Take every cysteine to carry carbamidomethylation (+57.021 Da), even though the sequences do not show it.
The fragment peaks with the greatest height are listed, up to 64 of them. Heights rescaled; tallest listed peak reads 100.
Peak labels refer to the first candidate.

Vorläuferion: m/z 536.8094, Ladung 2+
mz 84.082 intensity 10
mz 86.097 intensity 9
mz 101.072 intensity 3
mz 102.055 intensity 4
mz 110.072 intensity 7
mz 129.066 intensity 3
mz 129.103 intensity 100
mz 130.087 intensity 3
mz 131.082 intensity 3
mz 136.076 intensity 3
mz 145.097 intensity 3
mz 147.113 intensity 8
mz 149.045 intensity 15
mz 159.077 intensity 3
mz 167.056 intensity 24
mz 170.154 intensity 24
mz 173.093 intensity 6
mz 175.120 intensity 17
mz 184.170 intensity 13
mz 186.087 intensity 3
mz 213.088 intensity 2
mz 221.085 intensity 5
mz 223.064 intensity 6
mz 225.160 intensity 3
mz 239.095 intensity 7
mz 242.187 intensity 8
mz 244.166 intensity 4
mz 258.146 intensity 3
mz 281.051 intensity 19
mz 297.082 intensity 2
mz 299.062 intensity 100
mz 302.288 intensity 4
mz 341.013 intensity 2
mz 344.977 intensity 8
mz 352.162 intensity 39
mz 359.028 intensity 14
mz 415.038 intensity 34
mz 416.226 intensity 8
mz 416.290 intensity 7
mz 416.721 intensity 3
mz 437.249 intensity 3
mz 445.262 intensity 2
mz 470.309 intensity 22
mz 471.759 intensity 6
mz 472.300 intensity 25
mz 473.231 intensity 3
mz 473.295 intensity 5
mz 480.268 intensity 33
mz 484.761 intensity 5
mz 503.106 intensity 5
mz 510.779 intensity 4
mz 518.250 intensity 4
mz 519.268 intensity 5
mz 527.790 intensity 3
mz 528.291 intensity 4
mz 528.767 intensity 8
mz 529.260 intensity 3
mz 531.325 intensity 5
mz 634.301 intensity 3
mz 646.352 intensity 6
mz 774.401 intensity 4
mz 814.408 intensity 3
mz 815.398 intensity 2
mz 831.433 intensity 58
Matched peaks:
175.12	y1
531.33	y4
646.35	y5
831.43	y7
480.27	y8(2+)
242.19	b2
814.41	y7-NH3
471.76	y8-NH3(2+)
225.16	b2-NH3
528.29	parent-NH3(2+)
84.08	K-NH3 immonium
86.10	L/I immonium
101.07	Q immonium
Likeliest peptide: LKGQDDKIR
P(correct): 99%
Modifications: none | Calculated monoisotopic mass: 1071.6037 Da | Mass error: +0.5 ppm | Intensity explained: 22% | Cleavages seen: 5 of 8 | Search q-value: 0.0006 | Organism: Ectocarpus siliculosus | Order not shown by the fragments: G3-Q4, D6-I8

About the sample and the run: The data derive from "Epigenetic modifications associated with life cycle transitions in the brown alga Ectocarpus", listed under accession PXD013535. Material from Ectocarpus siliculosus was analysed. Sample details: strain: Ec32; material: histones from isolated nuclei; extract: acid-extracted histones, SDS-PAGE gel band, protease digest. The protein sample was treated with trypsin for digestion. Instrument and fragmentation method: Q Exactive HF-X, HCD.